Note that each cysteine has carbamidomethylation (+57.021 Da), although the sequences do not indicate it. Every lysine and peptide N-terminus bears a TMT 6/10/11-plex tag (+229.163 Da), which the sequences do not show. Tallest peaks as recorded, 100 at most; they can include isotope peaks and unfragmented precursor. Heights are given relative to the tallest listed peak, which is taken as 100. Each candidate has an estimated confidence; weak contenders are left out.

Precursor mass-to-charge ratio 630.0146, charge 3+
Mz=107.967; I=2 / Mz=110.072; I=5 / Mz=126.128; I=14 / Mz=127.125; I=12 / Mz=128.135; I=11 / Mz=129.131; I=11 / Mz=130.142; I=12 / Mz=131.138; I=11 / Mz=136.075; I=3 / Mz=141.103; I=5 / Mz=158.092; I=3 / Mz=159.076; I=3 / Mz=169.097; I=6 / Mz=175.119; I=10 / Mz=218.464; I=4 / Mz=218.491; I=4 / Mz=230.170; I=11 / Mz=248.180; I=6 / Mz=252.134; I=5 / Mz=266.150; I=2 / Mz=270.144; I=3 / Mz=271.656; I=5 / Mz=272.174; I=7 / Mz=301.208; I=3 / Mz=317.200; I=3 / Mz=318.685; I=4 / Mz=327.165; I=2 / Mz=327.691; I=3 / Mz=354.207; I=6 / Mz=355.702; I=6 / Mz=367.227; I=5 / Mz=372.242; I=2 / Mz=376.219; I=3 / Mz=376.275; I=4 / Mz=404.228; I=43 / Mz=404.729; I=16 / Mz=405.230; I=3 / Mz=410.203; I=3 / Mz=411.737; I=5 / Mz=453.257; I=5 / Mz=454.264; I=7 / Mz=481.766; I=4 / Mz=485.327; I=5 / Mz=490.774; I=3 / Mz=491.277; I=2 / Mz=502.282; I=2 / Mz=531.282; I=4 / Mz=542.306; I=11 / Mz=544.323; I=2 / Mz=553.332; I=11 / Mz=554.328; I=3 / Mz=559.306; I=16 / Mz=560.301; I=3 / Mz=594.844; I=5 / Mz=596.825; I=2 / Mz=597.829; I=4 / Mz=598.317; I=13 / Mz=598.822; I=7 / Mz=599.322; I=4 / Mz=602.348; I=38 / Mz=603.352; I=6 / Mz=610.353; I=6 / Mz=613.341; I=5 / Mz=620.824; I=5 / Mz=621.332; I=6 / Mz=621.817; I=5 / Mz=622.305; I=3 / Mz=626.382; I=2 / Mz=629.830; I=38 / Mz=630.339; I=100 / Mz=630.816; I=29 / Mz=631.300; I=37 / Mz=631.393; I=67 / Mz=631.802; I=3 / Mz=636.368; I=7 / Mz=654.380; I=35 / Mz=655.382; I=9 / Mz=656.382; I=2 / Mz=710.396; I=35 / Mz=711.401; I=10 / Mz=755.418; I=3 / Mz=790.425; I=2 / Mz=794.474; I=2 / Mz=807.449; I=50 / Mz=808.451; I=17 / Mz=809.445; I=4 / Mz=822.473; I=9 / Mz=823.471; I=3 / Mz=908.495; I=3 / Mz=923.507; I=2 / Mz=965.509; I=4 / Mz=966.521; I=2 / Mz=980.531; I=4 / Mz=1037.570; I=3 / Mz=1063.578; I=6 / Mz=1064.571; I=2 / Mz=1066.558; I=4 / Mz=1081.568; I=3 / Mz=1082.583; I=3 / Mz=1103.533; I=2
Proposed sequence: HSVTPATGTPPAPQAAR
Reliability: high
Modifications: only the fixed ones; Chemical formula: C79[13C]4H135N24[15N]O25; Calculated mass: 1887.0165 Da; Mass error: +2.9 ppm; Backbone bonds with an ion: 13 of 16; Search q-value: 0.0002; From protein: Shroom family member 3 (Shroom3, A0ABK0LXV9); Location: 995-1011; Organism: Rattus norvegicus
Marked peaks: 175.12 y1, 542.31 y5, 271.66 y5^2, 613.34 y6, 710.40 y7, 355.70 y7^2, 807.45 y8, 404.23 y8^2, 908.50 y9, 965.51 y10, 1066.56 y11, 367.23 b1, 454.26 b2, 553.33 b3, 654.38 b4, 327.69 b4^2, 376.22 b5^2, 822.47 b6, 411.74 b6^2, 923.51 b7, 980.53 b8, 490.77 b8^2, 1081.57 b9, 158.09 y1-17, 790.43 y8-17, 560.30 y12-18^2, 636.37 b4-18, 318.69 b4-18^2, 453.26 b7-18^2, 481.77 b8-18^2, 1063.58 b9-18, 626.38 a4, 794.47 a6, 141.10 int. PA-28, 159.08 int. TG, 169.10 int. PA, 252.13 int. TPA-18, 266.15 int. PPA, 270.14 int. TPA, 327.17 int. PATG, 110.07 H immonium, 230.17 cleaved tag, 126.13 tag reporter, 127.13 tag reporter, 128.14 tag reporter, 129.13 tag reporter, 130.14 tag reporter, 131.14 tag reporter, 404.73 y8^2 iso1, 405.23 y8^2 iso2, 491.28 b8^2 iso1, 655.38 b4 iso1, 656.38 b4 iso2, 711.40 y7 iso1, 808.45 y8 iso1, 823.47 b6 iso1, 966.52 y10 iso1

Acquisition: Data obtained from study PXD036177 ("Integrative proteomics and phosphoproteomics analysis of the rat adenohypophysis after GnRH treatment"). This sample is of Rattus norvegicus origin. Recorded for this sample: material: adenohypophysis; multiplexed conditions: negative control and GnRH (gonadorelin) treated. Enzymatic digestion was performed using trypsin. The peptide ions were fragmented by HCD; the mass spectrometer was Q Exactive HF.